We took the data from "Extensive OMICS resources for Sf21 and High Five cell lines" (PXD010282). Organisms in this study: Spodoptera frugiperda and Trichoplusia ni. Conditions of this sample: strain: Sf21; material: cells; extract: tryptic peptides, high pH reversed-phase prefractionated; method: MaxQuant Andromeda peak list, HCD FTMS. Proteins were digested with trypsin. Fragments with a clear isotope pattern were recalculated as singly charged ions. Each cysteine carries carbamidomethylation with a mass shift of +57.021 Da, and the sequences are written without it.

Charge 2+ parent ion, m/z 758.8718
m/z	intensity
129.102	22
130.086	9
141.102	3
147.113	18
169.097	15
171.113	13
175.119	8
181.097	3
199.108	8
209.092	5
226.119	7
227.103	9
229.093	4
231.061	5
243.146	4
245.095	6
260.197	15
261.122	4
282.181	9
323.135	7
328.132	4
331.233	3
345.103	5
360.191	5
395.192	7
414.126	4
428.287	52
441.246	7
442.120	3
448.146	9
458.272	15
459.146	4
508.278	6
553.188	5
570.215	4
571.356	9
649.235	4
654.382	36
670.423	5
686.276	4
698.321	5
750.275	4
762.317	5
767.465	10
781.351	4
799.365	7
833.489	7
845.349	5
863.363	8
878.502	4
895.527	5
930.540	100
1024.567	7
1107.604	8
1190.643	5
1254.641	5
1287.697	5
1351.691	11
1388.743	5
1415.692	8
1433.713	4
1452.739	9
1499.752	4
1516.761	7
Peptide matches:
1) TPM(+15.99)M(+15.99)EQLPEPAIK [confident]
Modified residues: oxidation on M3 and oxidation on M4 | Chemical formula: C65H109N15O22S2 | Explained intensity: 49% | Neutral mass: 1515.729 Da | Residues the ladder does not order: P8-E9
Explained peaks:
* 147.113 = y1
* 260.197 = y2
* 331.233 = y3
* 428.287 = y4
* 654.382 = y6
* 767.465 = y7
* 895.527 = y8
* 1024.567 = y9
* 1415.692 = y12
* 199.108 = b2
* 750.275 = b6
* 863.363 = b7
* 129.102 = y1-H2O
* 130.086 = y1-NH3
* 878.502 = y8-NH3
* 1107.604 = y10-CH4SO
* 1254.641 = y11-CH4SO
* 1351.691 = y12-CH4SO
* 181.097 = b2-H2O
* 328.132 = b3-H2O
* 799.365 = b7-CH4SO
* 845.349 = b7-H2O
* 171.113 = a2
* 282.181 = int. PAI
* 395.192 = int. PEPA
* 508.278 = int. PEPAI
* 649.235 = int. PM(+15.99)M(+15.99)EQ
* 762.317 = int. PM(+15.99)M(+15.99)EQL